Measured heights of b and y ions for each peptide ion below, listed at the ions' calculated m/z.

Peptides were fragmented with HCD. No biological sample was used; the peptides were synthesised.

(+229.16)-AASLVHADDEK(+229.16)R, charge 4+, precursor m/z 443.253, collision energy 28
175.119	44	y1
266.692	23	y2++
331.213	22	y3++
367.195	39	y7+++
388.727	14	y4++
400.217	6	y8+++
404.748	7	b6++
440.266	17	b7++
446.240	13	y5++
459.276	25	b3
481.759	51	y6++
497.780	5	b8++
532.631	7	b11+++
550.288	100	y7++
555.293	11	b9++
572.361	21	b4
599.823	13	y8++
619.814	6	b10++
671.429	16	b5

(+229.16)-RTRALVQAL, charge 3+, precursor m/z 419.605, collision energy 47
132.102	100	y1
193.639	5	b1++
203.139	15	y2
244.163	2	b2++
322.214	52	b3++
357.732	62	b4++
385.748	2	y7++
386.271	9	b1
414.274	71	b5++
463.809	47	b6++
487.319	8	b2
527.838	5	b7++
643.420	6	b3
714.457	6	b4
770.488	5	y7
827.541	9	b5
926.610	2	b6

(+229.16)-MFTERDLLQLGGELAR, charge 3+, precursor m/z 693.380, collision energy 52
175.119	100	y1
246.156	12	y2
359.240	22	y3
361.211	57	b1
447.739	5	b5++
505.252	26	b6++
508.279	33	b2
545.304	5	y5
561.794	10	b7++
602.326	18	y6
609.327	23	b3
618.336	8	b8++
682.366	8	b9++
715.410	10	y7
738.369	17	b4
843.468	5	y8
956.552	5	y9
1069.636	3	y10
1184.663	3	y11

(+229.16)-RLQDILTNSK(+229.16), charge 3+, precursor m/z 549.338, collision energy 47
193.639	5	b1++
250.181	1	b2++
314.211	9	b3++
371.724	100	b4++
376.276	14	y1
386.271	5	b1
428.266	6	b5++
463.308	18	y2
484.808	3	b6++
499.355	7	b2
577.351	13	y3
592.353	1	b8++
627.414	3	b3
678.398	11	y4
742.441	27	b4
791.482	3	y5
855.525	4	b5
968.609	1	b6

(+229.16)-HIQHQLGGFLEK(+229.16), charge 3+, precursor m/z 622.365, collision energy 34
304.690	4	b3++
367.229	16	b1
373.219	32	b4++
376.276	27	y1
437.248	100	b5++
480.313	18	b2
493.790	17	b6++
496.803	2	y7++
505.318	32	y2
522.301	11	b7++
550.812	18	b8++
608.372	46	b3
618.402	30	y3
624.346	10	b9++
629.361	5	y9++
680.888	3	b10++
745.431	26	b4
749.933	1	y11++
765.471	11	y4
822.492	17	y5
873.489	4	b5
879.514	59	y6
992.598	30	y7
1100.616	1	b8
1120.656	4	y8

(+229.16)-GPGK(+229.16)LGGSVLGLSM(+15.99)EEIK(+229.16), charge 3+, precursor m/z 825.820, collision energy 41
287.192	21	b1
376.276	85	y1
384.244	2	b2
399.766	13	b4++
441.266	5	b3
456.308	11	b5++
484.818	10	b6++
489.360	43	y2
513.329	17	b7++
556.845	100	b8++
606.379	71	b9++
618.402	26	y3
662.921	48	b10++
691.432	71	b11++
747.445	21	y4
747.974	21	b12++
791.490	15	b13++
798.524	10	b4
911.608	4	b5
929.529	2	b15++
968.629	2	b6
981.512	2	y6
1025.651	4	b7
1112.683	7	b8
1211.751	5	b9
1324.835	2	b10
1381.857	4	b11